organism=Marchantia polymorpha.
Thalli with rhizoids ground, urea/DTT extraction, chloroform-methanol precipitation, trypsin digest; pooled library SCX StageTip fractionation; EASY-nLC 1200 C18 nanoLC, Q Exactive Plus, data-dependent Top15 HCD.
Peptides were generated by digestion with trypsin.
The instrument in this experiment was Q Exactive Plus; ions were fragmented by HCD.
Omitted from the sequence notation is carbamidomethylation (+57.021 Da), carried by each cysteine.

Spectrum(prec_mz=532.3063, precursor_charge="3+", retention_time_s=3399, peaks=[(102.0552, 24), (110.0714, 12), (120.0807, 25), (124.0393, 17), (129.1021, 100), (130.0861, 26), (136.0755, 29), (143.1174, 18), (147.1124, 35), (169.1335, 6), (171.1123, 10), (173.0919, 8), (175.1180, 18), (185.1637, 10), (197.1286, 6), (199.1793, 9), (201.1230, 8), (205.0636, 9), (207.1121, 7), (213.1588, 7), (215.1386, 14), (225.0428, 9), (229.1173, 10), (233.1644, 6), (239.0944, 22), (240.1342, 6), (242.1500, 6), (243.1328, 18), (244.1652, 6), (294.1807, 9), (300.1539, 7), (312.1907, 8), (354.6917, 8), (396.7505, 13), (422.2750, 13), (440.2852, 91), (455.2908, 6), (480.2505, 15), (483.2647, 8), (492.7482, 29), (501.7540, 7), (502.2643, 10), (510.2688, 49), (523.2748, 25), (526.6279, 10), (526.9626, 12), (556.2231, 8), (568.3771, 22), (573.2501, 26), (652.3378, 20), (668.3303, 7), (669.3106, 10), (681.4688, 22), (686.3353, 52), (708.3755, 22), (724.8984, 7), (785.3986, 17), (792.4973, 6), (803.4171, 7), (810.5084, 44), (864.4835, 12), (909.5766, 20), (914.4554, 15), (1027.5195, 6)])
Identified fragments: y_1 +K (147.1124); y_4 +PPV (440.2852); y_5 +K (568.3771); y_6 +I (681.4688); y_7 +E (810.5084); y_8 +V (909.5766); y_8++ (455.2908); b_5 (573.2501); b_6 +L (686.3353); b_7 +V (785.3986); b_8 +E (914.4554); b_9 +I (1027.5195); b_13++ (724.8984); y_1-H2O (129.1021); y_1-NH3 (130.0861); y_4-H2O (422.2750); y_7-H2O (792.4973); y_7-H2O++ (396.7505); b_2-H2O (240.1342); b_5-NH3 (556.2231); b_6-H2O (668.3303); b_6-NH3 (669.3106); p-NH3+++ (526.6279); internal PV-CO (169.1335); internal LV-CO (185.1637); internal PV (197.1286); internal VE-CO (201.1230); internal LV (213.1588); internal EI-CO (215.1386); internal VE (229.1173); internal EI (243.1328); internal PPV (294.1807); internal DAL (300.1539); imm E (102.0552); p-NH3+++ 13C (526.9626)
Best match: KEEDALVEIKPPVK
Confidence: 0.99
Mods: none
Mass error: -0.4 ppm
Explained intensity: 62%
Protein's organism: Marchantia polymorpha
Precursor neutral mass: 1593.897 Da
Order not fixed by the main ion series: K1-A5, P11-V13